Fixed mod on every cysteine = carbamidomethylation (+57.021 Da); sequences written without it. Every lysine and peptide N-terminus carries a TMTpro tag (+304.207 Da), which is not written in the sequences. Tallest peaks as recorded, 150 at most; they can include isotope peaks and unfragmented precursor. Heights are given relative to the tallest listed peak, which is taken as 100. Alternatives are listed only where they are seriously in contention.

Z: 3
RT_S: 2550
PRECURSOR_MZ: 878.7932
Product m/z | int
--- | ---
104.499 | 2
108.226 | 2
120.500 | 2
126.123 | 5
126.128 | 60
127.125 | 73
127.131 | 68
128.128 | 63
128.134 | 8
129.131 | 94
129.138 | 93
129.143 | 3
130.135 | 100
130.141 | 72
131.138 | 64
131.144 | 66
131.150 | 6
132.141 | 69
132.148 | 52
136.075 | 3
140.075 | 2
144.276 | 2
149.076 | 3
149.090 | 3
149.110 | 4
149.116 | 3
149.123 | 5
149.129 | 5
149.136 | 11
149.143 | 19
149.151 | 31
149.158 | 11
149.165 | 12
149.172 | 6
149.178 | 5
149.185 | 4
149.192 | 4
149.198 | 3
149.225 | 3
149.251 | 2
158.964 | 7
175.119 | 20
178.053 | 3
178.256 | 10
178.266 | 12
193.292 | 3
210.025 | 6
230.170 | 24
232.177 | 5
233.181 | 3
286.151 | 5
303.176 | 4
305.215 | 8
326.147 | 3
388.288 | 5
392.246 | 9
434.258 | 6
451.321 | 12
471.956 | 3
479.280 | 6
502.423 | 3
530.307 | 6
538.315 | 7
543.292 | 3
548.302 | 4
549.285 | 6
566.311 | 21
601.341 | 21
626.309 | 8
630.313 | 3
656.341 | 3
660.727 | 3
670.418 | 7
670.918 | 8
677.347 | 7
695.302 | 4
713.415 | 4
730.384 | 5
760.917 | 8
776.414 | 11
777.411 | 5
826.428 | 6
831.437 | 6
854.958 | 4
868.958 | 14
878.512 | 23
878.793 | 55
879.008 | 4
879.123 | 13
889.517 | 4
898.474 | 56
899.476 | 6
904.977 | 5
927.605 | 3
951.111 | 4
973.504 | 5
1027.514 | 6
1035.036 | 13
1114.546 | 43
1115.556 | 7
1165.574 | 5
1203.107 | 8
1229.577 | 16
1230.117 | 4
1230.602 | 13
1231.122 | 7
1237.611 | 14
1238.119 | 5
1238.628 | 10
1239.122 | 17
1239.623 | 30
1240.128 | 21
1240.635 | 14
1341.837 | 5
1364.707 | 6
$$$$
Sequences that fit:
* SSSPYFKDSEPAEAGGIQR	very high, 99%
Calculated monoisotopic mass: 2633.3582 Da; Error: -0.2 ppm; Bonds covered: 14 of 18; Observed mass: 2633.358 Da
Fragment matches:
175.12 → y(1)
303.18 → y(2)
530.31 → y(5)
601.34 → y(6)
730.38 → y(7)
898.47 → y(9)
1027.51 → y(10)
1114.55 → y(11)
1229.58 → y(12)
831.44 → y(13)++
904.98 → y(14)++
1035.04 → y(16)++
392.25 → b(1)
479.28 → b(2)
566.31 → b(3)
826.43 → b(5)
973.50 → b(6)
760.92 → b(8)++
868.96 → b(10)++
286.15 → y(2)-NH3
548.30 → b(3)-H2O
538.32 → a(3)
878.79 → prec+++
136.08 → imm. Y
305.22 → tag ion
126.12 → tag reporter
126.13 → tag reporter
127.13 → tag reporter
127.13 → tag reporter
128.13 → tag reporter
128.13 → tag reporter
129.13 → tag reporter
129.14 → tag reporter
129.14 → tag reporter
130.14 → tag reporter
130.14 → tag reporter
131.14 → tag reporter
131.14 → tag reporter
131.15 → tag reporter
132.14 → tag reporter
132.15 → tag reporter
879.12 → prec+++ iso1
899.48 → y(9) iso1
1115.56 → y(11) iso1

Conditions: Biological source: Mus musculus. Recorded for this sample: material: heart. The protein sample was treated with trypsin for digestion. How were the spectra acquired? On Orbitrap Fusion Lumos, using HCD.